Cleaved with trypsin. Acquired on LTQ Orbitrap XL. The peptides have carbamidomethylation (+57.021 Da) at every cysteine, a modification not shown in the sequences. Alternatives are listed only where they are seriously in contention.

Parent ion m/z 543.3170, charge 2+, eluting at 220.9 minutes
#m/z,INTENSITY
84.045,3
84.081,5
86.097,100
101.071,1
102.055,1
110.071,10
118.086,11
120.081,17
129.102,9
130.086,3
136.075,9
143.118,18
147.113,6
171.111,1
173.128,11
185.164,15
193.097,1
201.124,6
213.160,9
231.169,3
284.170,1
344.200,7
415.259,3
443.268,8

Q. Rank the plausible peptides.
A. LVMVIDPSLV
Match probability: 99%

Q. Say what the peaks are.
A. 86.097 [L/I immonium]; 118.086 [y1]; 173.128 [internal-SL-28]; 185.164 [a2]; 201.124 [internal-SL]; 213.160 [b2]; 231.169 [y2]; 344.200 [b3]; 415.259 [y4]; 443.268 [b4]